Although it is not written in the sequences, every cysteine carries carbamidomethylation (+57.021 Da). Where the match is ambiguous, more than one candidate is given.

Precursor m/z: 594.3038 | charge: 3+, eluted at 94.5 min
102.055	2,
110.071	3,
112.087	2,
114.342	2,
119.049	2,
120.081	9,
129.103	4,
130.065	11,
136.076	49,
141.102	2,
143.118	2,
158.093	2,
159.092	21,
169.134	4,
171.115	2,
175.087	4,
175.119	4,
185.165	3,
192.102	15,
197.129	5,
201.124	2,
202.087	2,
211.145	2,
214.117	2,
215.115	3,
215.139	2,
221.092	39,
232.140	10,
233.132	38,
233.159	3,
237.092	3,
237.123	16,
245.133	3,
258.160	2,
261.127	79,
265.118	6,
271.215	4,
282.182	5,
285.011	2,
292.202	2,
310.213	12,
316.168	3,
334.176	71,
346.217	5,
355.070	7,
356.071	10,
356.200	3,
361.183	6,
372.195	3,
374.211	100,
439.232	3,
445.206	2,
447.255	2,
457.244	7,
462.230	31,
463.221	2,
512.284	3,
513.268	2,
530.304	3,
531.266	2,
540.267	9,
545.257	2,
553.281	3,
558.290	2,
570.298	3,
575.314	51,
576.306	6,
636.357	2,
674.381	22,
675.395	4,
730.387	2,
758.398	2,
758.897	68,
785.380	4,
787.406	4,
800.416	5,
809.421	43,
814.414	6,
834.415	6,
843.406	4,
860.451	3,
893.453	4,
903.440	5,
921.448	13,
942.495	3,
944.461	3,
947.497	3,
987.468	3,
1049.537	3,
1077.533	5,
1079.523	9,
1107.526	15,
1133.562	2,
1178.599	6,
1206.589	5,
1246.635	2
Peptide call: YTGGRIGESWVITEGR
ID confidence: 99%
Molecular formula: C78H121N23O25
Precursor mass error: -0.5 ppm
Share of listed intensity explained: 43%
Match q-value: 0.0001
Organism: Saccharomyces cerevisiae
Observed mass: 1779.890 Da
Residues whose order the peaks leave open: G4-R5, G7-E8
Peak identities: 758.897 is y14²⁺ | 575.314 is y5 | 136.076 is immonium Y | 809.421 is y15²⁺ | 462.230 is y4 | 674.381 is y6 | 159.092 is immonium W | 237.123 is a2 | 1107.526 is b10 | 921.448 is b9 | 232.140 is y2 | 1079.523 is a10 | 265.118 is b2 | 834.415 is b8 | 361.183 is y3 | 1178.599 is a11 | 1206.589 is b11 | 197.129 is int IT-H2O | 800.416 is y15-H2O²⁺ | 903.440 is b9-H2O | 893.453 is a9 | 175.119 is y1 | 947.497 is y8 | 215.115 is y2-NH3 | 445.206 is y4-NH3 | 1246.635 is y11 | 545.257 is b10-H2O²⁺ | 1133.562 is y10 | 730.387 is y13²⁺ | 215.139 is int IT | 158.093 is y1-NH3 | 112.087 is immonium R-NH3 | 558.290 is y5-NH3 | 102.055 is immonium E

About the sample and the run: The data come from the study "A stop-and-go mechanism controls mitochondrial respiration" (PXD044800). The sample under study is from Saccharomyces cerevisiae. Sample conditions: material: mitochondria. Enzyme used for proteolysis: trypsin. Mass spectrometer used: Orbitrap Exploris 480.